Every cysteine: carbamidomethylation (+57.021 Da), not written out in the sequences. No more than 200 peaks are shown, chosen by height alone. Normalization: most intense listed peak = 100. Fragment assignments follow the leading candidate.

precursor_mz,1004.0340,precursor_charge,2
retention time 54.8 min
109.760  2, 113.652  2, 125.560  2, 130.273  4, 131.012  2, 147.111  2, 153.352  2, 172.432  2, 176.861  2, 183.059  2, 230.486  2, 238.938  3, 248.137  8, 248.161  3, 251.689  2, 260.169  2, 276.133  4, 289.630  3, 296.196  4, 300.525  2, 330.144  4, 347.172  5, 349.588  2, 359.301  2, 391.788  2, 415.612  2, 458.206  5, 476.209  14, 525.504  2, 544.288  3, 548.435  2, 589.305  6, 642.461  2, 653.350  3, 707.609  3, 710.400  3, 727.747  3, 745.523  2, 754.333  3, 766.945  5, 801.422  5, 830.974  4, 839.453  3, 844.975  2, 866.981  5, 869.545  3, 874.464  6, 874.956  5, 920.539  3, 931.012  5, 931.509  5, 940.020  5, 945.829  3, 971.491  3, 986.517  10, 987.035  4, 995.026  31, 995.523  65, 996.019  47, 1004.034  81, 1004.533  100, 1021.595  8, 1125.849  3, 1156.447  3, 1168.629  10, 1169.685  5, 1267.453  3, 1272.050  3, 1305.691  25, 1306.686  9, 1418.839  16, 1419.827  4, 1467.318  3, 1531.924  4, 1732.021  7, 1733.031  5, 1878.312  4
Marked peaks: 147.111 is y1; 248.137 is a2; 276.133 is b2; 330.144 is b3-NH3; 347.172 is b3; 458.206 is b4-H2O; 476.209 is b4; 544.288 is b9++; 589.305 is b5; 653.350 is y10++; 801.422 is b13-NH3++; 839.453 is b7; 931.012 is y15-H2O++; 931.509 is y15-H2O++ isotope; 940.020 is y15++; 986.517 is b8; 995.026 is precursor-H2O++; 995.523 is precursor-NH3++; 996.019 is precursor-NH3++ isotope; 1004.034 is precursor++; 1004.533 is precursor++ isotope; 1168.629 is y9; 1305.691 is y10; 1306.686 is y10 isotope
Rank 1: QFAEILHFTLRFDELK
Confidence: confident, 99%
Next best: -
Modified residues: none | Elemental formula: C95H143N23O25 | Calculated monoisotopic mass: 2006.0625 Da | Precursor error: -4.5 ppm | Bonds covered: 10 of 15 | From protein: CYFIP-related Rac1 interactor B (CYRIB, Q9NUQ9) | Neutral mass: 2006.053 Da | Order taken from the database: L10-L15

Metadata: Species sampled: Homo sapiens. The proteins had been digested by trypsin. Fragmented using HCD.